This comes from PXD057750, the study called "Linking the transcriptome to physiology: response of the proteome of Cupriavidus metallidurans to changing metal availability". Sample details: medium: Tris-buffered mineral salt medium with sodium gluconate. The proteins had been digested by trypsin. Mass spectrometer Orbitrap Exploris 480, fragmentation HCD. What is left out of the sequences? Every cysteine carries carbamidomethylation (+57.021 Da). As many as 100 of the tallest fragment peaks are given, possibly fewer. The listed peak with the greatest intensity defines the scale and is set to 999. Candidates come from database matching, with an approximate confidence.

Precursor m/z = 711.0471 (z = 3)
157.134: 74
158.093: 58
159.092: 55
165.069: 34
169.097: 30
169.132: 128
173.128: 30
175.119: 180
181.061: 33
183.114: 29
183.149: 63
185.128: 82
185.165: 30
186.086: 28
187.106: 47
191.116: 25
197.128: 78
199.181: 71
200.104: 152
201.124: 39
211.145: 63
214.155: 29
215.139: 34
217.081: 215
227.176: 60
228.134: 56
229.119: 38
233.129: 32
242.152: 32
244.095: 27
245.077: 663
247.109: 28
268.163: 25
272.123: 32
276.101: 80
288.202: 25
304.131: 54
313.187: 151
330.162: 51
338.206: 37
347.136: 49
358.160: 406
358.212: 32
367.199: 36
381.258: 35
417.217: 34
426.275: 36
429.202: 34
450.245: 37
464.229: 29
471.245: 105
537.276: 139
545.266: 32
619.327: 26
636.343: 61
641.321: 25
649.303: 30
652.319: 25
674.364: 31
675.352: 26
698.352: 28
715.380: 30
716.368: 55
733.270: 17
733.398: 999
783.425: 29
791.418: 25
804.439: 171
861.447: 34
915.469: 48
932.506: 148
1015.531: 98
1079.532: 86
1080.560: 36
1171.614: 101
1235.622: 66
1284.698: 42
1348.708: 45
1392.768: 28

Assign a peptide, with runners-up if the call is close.
1. DELIAQLLGVM[Oxidation]QAPVSGFAR | 0.99

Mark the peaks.
internal IA-28 157.134, y1-17 158.093, internal AP 169.097, internal PV-28 169.132, y1 175.119, internal IA 185.128, internal VS 187.106, internal PV 197.128, internal LI-28 199.181, internal AQ 200.104, internal QL-28 214.155, a2 217.081, internal LI 227.176, internal QL 242.152, b2 245.077, internal VM[Oxidation] 247.109, internal APV 268.163, internal M[Oxidation]Q 276.101, internal GVM[Oxidation] 304.131, internal IAQ 313.187, a3 330.162, internal M[Oxidation]QA 347.136, b3 358.160, y7^2 367.199, internal LGVM[Oxidation] 417.217, y4 450.245, b4 471.245, y5 537.276, y6-17 619.327, y6 636.343, y7-18 715.380, y7-17 716.368, y7 733.398, b7 783.425, y8 804.439, y9-17 915.469, y9 932.506, y10-64 1015.531, y10 1079.532, y12-64 1171.614, y12 1235.622, y13-64 1284.698, y13 1348.708

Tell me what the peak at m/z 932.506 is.
That peak, m/z 932.506, is y9: the last 9 residues (QAPVSGFAR), charge 1+.